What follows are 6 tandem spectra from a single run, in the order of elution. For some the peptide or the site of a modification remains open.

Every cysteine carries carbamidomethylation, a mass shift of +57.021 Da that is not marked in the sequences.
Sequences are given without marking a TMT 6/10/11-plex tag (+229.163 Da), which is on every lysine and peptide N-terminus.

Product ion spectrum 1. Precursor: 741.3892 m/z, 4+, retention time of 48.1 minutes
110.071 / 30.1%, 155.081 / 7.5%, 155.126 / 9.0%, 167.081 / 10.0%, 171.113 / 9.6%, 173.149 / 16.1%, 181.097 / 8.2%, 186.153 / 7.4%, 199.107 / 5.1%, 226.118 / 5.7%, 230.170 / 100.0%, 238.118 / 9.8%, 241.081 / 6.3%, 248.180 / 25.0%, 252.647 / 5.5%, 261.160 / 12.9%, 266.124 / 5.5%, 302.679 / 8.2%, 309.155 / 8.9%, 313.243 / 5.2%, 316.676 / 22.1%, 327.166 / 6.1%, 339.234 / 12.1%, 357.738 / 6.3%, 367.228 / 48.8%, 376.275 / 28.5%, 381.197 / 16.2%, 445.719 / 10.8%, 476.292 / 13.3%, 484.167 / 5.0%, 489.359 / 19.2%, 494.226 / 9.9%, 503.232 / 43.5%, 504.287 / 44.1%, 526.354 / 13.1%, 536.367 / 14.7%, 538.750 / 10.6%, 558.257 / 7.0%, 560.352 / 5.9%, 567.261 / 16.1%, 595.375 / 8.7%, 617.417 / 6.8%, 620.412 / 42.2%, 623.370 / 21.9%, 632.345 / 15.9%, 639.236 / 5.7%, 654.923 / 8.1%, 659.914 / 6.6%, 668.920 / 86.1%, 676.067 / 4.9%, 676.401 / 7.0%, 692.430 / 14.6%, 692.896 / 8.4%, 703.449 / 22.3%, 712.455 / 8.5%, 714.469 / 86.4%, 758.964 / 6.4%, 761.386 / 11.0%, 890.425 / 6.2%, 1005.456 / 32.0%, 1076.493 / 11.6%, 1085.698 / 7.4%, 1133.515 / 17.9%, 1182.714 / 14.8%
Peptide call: HHQEEDAGPTQPS(ph)PAKPQLK
ID confidence: 0.95
Not ruled out: none in contention
PTMs: phosphorylation on S13; Monoisotopic mass: 2961.5318 Da; Mass error: -1.4 ppm; Bonds covered: 14 of 19; Taxon: Homo sapiens; Neutral mass: 2961.528 Da
Interpreted peaks: 110.071 immonium H, 155.081 internal GP, 171.113 internal PT-CO, 181.097 internal PT-H2O, 199.107 internal PT, 226.118 internal QP, 230.170 whole tag, 252.647 b2²⁺, 266.124 internal HQ, 309.155 internal PTQ-H2O, 316.676 b3²⁺, 327.166 internal PTQ, 339.234 a1, 357.738 y4²⁺, 367.228 b1, 376.275 y1, 381.197 b4²⁺, 445.719 b5²⁺, 476.292 a2, 489.359 y2, 494.226 b6-H2O²⁺, 503.232 b6²⁺, 504.287 b2, 526.354 internal PAK, 536.367 y5²⁺, 538.750 b7²⁺, 558.257 b8-H2O²⁺, 567.261 b8²⁺, 617.417 y3, 620.412 y7²⁺, 632.345 b3, 654.923 y8-H3PO4²⁺, 703.449 y9-H3PO4²⁺, 714.469 y4, 761.386 b4, 890.425 b5, 1005.456 b6, 1076.493 b7, 1133.515 b8

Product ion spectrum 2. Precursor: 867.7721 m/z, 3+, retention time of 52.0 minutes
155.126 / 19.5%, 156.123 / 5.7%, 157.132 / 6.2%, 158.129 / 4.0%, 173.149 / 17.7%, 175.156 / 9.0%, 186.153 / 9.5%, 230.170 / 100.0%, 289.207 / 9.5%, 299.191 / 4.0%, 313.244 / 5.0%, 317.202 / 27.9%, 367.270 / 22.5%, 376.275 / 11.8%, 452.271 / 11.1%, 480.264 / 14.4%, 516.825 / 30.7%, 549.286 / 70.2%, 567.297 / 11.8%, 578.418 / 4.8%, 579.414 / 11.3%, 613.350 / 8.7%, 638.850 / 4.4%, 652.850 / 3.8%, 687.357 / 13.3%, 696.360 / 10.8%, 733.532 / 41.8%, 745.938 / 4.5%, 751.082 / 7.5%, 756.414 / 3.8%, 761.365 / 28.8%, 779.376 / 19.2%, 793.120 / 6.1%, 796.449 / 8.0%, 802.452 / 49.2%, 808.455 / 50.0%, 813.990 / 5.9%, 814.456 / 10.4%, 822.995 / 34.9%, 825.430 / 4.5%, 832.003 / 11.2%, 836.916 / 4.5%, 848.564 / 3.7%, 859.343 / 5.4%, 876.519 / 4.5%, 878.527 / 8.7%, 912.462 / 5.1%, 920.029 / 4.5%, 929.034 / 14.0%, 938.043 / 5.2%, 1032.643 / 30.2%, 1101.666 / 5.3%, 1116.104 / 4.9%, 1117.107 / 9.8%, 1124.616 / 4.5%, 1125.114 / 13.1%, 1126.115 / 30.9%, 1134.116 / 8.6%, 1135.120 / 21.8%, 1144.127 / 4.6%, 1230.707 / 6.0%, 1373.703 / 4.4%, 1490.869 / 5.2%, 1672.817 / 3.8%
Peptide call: SYS(ph)PDGKES(ph)PSDKK
ID confidence: 0.99
Not ruled out: none in contention
PTMs: phosphorylation on S3 and phosphorylation on S9; Monoisotopic mass: 2600.2948 Da; Mass error: -0.1 ppm; Bonds covered: 7 of 13; Taxon: Homo sapiens; Neutral mass: 2600.294 Da
Interpreted peaks: 230.170 whole tag, 289.207 a1, 317.202 b1, 367.270 y2²⁺, 376.275 y1, 452.271 a2, 480.264 b2, 516.825 y5²⁺, 549.286 b3-H3PO4, 652.850 b8-H3PO4²⁺, 733.532 y2, 761.365 b5-H3PO4, 822.995 y9-H3PO4²⁺, 848.564 y3, 859.343 b5, 929.034 y11-H3PO4²⁺, 1032.643 y5, 1101.666 y6-H3PO4, 1230.707 y7-H3PO4

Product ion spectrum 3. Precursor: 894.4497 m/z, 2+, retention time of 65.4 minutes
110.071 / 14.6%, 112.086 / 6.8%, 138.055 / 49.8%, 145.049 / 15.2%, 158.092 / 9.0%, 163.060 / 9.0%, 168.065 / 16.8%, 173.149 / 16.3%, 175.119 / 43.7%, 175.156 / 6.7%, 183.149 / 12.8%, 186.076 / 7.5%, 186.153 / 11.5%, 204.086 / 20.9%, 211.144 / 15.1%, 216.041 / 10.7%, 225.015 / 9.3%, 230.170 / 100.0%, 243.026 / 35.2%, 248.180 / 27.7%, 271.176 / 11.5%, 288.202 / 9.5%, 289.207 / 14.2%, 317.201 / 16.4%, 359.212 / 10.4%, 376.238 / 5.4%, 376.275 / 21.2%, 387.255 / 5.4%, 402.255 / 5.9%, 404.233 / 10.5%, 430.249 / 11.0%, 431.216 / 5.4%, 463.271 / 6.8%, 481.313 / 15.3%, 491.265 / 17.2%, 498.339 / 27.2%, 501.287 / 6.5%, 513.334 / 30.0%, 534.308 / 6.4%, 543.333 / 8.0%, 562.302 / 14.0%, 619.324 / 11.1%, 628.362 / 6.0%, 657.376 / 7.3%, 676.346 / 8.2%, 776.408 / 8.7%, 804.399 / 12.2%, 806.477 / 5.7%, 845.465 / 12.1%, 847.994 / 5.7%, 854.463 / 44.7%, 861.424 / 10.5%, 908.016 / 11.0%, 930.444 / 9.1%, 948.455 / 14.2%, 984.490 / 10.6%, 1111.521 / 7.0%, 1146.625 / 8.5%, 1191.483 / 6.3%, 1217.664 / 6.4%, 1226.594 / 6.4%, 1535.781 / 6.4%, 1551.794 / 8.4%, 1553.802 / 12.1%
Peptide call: SSSAGGQGSY(ph)VPLLR
ID confidence: 0.98
Not ruled out: none in contention
PTMs: phosphorylation on Y10; Monoisotopic mass: 1786.8818 Da; Mass error: +1.7 ppm; Bonds covered: 13 of 14; Taxon: Homo sapiens; Neutral mass: 1786.885 Da
Interpreted peaks: 112.086 immonium R-NH3, 158.092 y1-NH3, 175.119 y1, 216.041 immonium Y(ph), 230.170 whole tag, 271.176 y2-NH3, 288.202 y2, 289.207 a1, 317.201 b1, 376.238 a2, 404.233 b2, 463.271 a3, 481.313 y4-NH3, 491.265 b3, 498.339 y4, 534.308 a4, 562.302 b4, 619.324 b5, 676.346 b6, 776.408 a7, 804.399 b7, 845.465 prec-H3PO4²⁺, 861.424 b8, 930.444 b9-H2O, 948.455 b9, 984.490 y8, 1191.483 b10, 1226.594 y11

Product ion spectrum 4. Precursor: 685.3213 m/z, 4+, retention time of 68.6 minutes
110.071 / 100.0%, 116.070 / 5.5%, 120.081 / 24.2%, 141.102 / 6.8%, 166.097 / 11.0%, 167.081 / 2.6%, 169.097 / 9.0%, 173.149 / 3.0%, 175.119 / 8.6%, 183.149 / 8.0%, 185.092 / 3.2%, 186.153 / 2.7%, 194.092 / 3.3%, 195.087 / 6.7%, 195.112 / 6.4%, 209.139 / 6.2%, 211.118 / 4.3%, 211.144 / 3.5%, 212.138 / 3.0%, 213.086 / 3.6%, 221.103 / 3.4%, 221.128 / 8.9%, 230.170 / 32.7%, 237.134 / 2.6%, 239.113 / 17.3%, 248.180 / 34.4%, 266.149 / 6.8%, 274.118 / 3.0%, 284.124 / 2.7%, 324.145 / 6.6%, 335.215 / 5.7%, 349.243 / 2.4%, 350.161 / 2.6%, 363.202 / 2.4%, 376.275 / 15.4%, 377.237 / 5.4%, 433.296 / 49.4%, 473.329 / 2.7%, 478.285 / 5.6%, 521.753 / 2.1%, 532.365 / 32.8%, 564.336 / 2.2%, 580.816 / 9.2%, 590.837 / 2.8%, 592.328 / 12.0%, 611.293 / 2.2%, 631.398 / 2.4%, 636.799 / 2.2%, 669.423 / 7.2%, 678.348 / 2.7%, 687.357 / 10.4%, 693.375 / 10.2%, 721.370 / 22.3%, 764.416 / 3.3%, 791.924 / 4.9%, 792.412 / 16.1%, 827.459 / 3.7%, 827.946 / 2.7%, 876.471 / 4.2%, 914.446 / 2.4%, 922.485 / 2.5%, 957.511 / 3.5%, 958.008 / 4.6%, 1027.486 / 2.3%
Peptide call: HTFSGVAS(ph)VES(ph)SSGEAFHVGK
ID confidence: 0.10
Not ruled out: HTFS(ph)GVAS(ph)VESSSGEAFHVGK [0.10]; HTFSGVASVES(ph)S(ph)SGEAFHVGK [0.10]; HTFSGVAS(ph)VESS(ph)SGEAFHVGK [0.10]
The fragments leave the site open.
Neutral mass: 2737.256 Da
Interpreted peaks for the first candidate: 110.071 immonium H, 120.081 immonium F, 209.139 internal HV-CO, 230.170 whole tag, 237.134 internal HV, 335.215 y4²⁺, 376.275 y1, 433.296 y2, 532.365 y3, 580.816 y9²⁺, 669.423 y4

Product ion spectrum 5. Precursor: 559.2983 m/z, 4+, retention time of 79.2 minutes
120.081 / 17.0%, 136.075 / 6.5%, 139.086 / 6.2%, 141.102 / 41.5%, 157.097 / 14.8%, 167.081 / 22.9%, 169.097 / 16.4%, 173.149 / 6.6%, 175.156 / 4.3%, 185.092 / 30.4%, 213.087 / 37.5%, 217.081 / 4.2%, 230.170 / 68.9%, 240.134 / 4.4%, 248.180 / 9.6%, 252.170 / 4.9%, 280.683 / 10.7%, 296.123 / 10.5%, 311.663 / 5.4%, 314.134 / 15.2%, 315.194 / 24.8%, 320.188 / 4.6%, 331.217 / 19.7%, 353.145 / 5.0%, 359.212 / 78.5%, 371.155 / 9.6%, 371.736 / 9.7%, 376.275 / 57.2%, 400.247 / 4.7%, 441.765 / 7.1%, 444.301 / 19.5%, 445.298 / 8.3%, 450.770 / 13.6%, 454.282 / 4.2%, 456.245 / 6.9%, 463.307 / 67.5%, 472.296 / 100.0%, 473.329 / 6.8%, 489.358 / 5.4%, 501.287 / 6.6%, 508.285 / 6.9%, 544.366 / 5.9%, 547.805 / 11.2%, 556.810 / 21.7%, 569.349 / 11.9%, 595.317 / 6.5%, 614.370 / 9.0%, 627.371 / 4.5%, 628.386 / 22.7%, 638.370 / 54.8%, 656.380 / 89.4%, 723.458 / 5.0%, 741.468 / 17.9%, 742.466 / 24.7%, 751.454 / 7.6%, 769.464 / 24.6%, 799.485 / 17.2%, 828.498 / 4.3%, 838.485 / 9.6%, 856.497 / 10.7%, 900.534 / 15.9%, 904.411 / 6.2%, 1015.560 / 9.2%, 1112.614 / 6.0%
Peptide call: ELPSLSPAPDTGLS(ph)PSK
ID confidence: 0.99
Not ruled out: none in contention
PTMs: phosphorylation on S14; Monoisotopic mass: 2233.1649 Da; Mass error: -0.3 ppm; Bonds covered: 9 of 16; Taxon: Homo sapiens; Neutral mass: 2233.164 Da
Interpreted peaks: 141.102 internal PA-CO, 157.097 internal PS-CO, 167.081 internal PS-H2O, 169.097 internal PA, 185.092 internal PS, 213.087 internal PD, 217.081 internal DT, 230.170 whole tag, 280.683 y3²⁺, 296.123 internal PDT-H2O, 314.134 internal PDT, 315.194 y4-H3PO4²⁺, 331.217 a1, 359.212 b1, 371.155 internal PDTG, 371.736 y5-H3PO4²⁺, 376.275 y1, 400.247 y6-H3PO4²⁺, 444.301 a2, 445.298 y2-H2O, 450.770 y7-H3PO4²⁺, 454.282 b2-H2O, 463.307 y2, 472.296 b2, 508.285 y8-H3PO4²⁺, 556.810 y9-H3PO4²⁺, 569.349 b3, 628.386 a4, 638.370 b4-H2O, 656.380 b4, 741.468 a5, 742.466 y5-H3PO4, 751.454 b5-H2O, 769.464 b5, 799.485 y6-H3PO4, 828.498 a6, 838.485 b6-H2O, 856.497 b6, 900.534 y7-H3PO4, 1015.560 y8-H3PO4, 1112.614 y9-H3PO4

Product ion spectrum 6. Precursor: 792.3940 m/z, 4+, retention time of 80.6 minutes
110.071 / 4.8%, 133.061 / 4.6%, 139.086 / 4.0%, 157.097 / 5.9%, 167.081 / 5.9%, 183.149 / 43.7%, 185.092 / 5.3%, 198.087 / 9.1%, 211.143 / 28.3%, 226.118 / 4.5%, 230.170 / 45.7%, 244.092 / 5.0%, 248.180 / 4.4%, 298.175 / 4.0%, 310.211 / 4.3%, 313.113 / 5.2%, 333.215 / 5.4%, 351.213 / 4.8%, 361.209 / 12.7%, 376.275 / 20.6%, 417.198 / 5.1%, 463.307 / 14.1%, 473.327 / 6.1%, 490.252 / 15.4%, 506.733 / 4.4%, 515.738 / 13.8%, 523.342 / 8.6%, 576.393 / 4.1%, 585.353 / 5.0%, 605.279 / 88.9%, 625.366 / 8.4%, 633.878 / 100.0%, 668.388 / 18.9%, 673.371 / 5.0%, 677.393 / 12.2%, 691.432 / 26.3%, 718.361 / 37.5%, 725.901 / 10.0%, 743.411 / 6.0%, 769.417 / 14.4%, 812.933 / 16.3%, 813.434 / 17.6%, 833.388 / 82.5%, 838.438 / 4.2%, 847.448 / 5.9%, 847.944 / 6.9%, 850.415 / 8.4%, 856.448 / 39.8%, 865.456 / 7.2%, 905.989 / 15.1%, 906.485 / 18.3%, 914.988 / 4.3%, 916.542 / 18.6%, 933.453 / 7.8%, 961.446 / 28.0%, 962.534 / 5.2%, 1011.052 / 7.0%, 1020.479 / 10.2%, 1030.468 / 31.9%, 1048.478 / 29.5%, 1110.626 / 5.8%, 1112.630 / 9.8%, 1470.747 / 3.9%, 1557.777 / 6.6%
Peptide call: MEDLDQSPLVSSSDS(ph)PPRPQPAFK
ID confidence: 0.95
Not ruled out: none in contention
PTMs: phosphorylation on S15; Monoisotopic mass: 3165.5459 Da; Mass error: +0.3 ppm; Bonds covered: 13 of 23; Taxon: Homo sapiens; Neutral mass: 3165.547 Da
Interpreted peaks: 157.097 internal SP-CO, 167.081 internal SP-H2O, 183.149 internal PL-CO, 185.092 internal SP, 211.143 internal PL, 226.118 internal PQ, 230.170 whole tag, 244.092 internal DQ, 298.175 internal SPL, 310.211 internal PLV, 333.215 a1, 351.213 internal PPR, 361.209 b1, 376.275 y1, 490.252 b2, 523.342 y2, 585.353 y8²⁺, 605.279 b3, 625.366 y9-NH3²⁺, 633.878 y9²⁺, 668.388 y10-H3PO4²⁺, 673.371 internal PPRPQP, 691.432 y4, 718.361 b4, 725.901 y11-H3PO4²⁺, 769.417 y12-H3PO4²⁺, 812.933 y13-H3PO4²⁺, 813.434 y13-H3PO4²⁺ iso1, 833.388 b5, 856.448 y14-H3PO4²⁺, 905.989 y15-H3PO4²⁺, 906.485 y15-H3PO4²⁺ iso1, 916.542 y6, 933.453 a6, 961.446 b6, 962.534 y16-H3PO4²⁺, 1011.052 y17-H3PO4²⁺, 1020.479 a7, 1030.468 b7-H2O, 1048.478 b7

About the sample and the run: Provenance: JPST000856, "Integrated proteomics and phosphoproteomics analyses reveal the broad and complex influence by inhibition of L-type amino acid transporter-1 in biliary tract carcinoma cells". Sample species: Homo sapiens. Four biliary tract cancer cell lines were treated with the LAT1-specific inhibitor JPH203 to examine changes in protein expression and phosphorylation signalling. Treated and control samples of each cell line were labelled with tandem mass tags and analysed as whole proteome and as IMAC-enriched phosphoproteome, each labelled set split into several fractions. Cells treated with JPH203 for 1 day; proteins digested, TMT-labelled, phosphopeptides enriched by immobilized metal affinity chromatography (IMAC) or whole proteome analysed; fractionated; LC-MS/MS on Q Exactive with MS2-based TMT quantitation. Recorded for this sample: strain: HuCCT1; material: biliary tract cancer cells; extract: IMAC phosphopeptide enrichment. Proteolytic enzyme: trypsin. Spectra were acquired on Q Exactive.